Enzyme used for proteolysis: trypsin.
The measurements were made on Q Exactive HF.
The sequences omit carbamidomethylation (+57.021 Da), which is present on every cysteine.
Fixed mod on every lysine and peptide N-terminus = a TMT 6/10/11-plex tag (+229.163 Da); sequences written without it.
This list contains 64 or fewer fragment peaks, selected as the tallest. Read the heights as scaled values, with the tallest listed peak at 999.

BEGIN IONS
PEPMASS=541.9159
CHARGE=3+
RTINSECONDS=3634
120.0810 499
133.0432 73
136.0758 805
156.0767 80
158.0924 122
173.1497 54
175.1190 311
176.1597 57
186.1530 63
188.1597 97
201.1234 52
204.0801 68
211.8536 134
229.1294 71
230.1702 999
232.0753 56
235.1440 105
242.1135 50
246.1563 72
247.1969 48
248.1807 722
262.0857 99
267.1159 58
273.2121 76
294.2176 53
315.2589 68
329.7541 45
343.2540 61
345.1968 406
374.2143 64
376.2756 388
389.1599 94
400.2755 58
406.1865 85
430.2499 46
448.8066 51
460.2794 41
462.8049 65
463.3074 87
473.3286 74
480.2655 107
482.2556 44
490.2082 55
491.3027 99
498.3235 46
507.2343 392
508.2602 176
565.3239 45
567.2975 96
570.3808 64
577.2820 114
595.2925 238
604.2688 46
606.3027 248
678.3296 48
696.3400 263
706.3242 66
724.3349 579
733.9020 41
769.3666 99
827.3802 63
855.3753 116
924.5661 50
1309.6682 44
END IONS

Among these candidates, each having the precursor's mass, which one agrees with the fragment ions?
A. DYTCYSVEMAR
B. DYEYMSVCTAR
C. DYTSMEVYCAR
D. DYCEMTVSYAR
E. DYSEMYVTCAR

E: DYSEMYVTCAR. Number of matched b and y ions: 4 for A, 6 for B, 7 for C, 4 for D and 11 for E.

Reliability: confident
Peak assignments: 175.1190 (y(1)); 246.1563 (y(2)); 406.1865 (y(3)); 507.2343 (y(4)); 606.3027 (y(5)); 769.3666 (y(6)); 345.1968 (b(1)); 508.2602 (b(2)); 595.2925 (b(3)); 724.3349 (b(4)); 855.3753 (b(5)); 158.0924 (y(1)-NH3); 229.1294 (y(2)-NH3); 389.1599 (y(3)-NH3); 490.2082 (y(4)-NH3); 577.2820 (b(3)-H2O); 706.3242 (b(4)-H2O); 480.2655 (a(2)); 567.2975 (a(3)); 696.3400 (a(4)); 827.3802 (a(5)); 201.1234 (internal-VT); 204.0801 (internal-CA-CO); 232.0753 (internal-CA); 262.0857 (internal-TC); 133.0432 (imm. C(cam)); 136.0758 (imm. Y); 230.1702 (intact tag)